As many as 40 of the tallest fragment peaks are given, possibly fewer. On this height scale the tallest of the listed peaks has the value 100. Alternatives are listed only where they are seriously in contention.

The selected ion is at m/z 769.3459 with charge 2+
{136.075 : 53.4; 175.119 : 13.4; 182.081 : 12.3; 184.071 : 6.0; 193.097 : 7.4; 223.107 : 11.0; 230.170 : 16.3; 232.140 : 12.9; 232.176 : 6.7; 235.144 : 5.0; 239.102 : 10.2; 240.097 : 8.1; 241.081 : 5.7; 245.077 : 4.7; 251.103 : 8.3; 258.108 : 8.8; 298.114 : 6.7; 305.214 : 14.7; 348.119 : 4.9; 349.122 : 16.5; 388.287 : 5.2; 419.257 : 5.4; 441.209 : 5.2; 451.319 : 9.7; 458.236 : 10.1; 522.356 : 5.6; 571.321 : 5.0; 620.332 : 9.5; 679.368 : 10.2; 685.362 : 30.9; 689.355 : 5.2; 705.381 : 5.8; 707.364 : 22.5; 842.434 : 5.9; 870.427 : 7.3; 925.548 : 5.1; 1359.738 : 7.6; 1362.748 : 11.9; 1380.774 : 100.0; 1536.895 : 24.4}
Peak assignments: Imm-Y (136.075); y1 (182.081); y2 (239.102); cleaved tag (305.214); b2 (419.257); b5 (620.332); a6 (679.368); b6-H2O (689.355); b6 (707.364); a7 (842.434); b7 (870.427)
Plausible peptides:
1) (tmtpro)-GGSGGSYGGGGSGGGY - probable
Chemical formula: C57[13C]7H93N17[15N]2O25
Calculated monoisotopic mass: 1536.6766 Da
Precursor mass error: +0.5 ppm
Matched intensity: 30%
Cleavages seen: 6 of 15
Protein: Keratin, type I cytoskeletal 9 (KRT9, P35527)
Location: 491-506
Taxon: Homo sapiens
Measured neutral mass: 1536.677 Da
Residues whose order the peaks leave open: G1-G2, S3-G5, G8-G14

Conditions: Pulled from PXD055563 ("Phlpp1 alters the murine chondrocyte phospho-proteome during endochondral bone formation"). Organism(s): Mus musculus. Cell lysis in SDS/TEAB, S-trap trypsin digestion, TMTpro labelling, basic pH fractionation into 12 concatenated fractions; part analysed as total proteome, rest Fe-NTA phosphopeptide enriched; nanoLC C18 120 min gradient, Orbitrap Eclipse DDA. The proteins underwent trypsin digestion.